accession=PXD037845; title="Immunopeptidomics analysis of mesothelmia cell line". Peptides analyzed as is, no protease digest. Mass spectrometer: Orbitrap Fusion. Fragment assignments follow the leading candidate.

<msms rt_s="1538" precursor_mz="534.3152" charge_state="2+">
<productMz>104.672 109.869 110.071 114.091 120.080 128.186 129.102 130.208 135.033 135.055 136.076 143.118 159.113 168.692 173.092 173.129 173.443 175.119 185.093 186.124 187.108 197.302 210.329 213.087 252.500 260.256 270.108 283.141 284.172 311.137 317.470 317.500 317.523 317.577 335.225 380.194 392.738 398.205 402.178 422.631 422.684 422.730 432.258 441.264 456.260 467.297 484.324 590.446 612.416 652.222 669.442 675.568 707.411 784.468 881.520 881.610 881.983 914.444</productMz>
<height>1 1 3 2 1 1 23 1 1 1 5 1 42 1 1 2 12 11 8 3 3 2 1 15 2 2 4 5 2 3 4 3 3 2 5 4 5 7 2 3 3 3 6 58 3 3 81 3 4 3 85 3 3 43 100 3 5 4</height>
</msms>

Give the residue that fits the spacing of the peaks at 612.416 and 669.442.
Between the peaks lies a gap of 57.026, matching glycine (G), for which the residue mass is 57.021.

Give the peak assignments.
- a2, 159.113
- y1, 175.119
- int. PD-CO, 185.093
- int. GK, 186.124
- b2, 187.108
- int. PD, 213.087
- int. PDG, 270.108
- y6++, 335.225
- y7++, 392.738
- int. PDGK, 398.205
- y8-H2O++, 432.258
- y8++, 441.264
- y4-NH3, 467.297
- y4, 484.324
- y5, 612.416
- y6, 669.442
- y7, 784.468
- y8, 881.520

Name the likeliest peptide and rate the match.
SVPDGKPLVR, near certain

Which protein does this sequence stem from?
Alpha-N-acetyl-neuraminyl-2,3-beta-galactosyl-1,3-N-acetyl-galactosaminide alpha-2,6-sialyltransferase (ST6GALNAC4, Q9H4F1), residues 61 to 70.

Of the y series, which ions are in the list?
y1, y4, y5, y6, y7 and y8.

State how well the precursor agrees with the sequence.
The error is +2.2 ppm relative to the theoretical m/z of 534.3140.

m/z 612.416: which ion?
Ion y5 is the peak at m/z 612.416: the last 5 residues (KPLVR), charge 1+.